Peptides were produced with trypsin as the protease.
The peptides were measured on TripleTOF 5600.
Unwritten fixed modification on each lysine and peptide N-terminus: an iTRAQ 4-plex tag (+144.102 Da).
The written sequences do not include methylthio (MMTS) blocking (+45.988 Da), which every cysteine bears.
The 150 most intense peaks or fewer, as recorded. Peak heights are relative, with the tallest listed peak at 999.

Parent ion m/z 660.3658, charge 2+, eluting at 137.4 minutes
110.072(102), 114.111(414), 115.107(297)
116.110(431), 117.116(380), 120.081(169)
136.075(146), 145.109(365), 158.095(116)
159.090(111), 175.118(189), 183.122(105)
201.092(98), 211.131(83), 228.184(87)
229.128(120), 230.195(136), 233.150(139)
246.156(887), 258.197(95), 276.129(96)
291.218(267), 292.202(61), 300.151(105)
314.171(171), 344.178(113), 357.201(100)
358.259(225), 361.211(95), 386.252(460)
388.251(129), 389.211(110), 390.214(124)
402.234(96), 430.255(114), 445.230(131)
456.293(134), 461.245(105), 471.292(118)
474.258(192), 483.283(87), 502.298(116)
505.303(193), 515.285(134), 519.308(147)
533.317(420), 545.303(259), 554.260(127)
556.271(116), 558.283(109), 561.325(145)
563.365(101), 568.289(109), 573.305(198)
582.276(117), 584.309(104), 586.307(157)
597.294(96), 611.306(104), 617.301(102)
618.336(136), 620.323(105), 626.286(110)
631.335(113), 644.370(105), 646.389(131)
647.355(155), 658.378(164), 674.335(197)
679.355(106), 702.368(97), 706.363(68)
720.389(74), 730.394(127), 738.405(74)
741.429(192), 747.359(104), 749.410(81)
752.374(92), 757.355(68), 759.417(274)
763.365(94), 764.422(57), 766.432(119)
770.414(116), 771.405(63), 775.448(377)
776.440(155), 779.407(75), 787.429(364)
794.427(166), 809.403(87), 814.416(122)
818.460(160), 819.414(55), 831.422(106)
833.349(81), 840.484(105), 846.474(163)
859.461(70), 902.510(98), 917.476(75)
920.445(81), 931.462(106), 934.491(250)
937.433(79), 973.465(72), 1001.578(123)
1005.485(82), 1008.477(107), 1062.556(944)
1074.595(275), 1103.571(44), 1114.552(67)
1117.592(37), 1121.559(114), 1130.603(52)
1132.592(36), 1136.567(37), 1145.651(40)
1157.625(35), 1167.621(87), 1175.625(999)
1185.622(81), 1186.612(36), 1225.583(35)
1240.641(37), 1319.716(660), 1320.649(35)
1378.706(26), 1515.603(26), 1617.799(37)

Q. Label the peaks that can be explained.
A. reporter ion (114.11), reporter ion (115.11), reporter ion (116.11), reporter ion (117.12), immonium F (120.08), cleaved tag (145.11), y1-NH3 (158.10), y1 (175.12), y2-NH3 (229.13), a1 (230.20), y2 (246.16), b1 (258.20), LEA internal (314.17), a3 (358.26), b3 (386.25), y4 (474.26), b4 (533.32), y5 (545.30), y6 (674.34), y7-NH3 (770.41), b6 (775.45), y7 (787.43), b7 (846.47), y8-NH3 (917.48), y8 (934.49), y10 (1062.56), b9 (1074.60), b10 (1145.65)

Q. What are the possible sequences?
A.
  IGAFLEALDAR [99%]

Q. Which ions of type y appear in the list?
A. y1, y2, y4, y5, y6, y7, y8 and y10.

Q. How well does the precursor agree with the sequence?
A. Taking 660.3756 as the calculated m/z, the error equals -14.9 ppm.

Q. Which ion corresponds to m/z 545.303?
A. The signal at m/z 545.303 is annotated y5: the last 5 residues (ALDAR), charge 1+.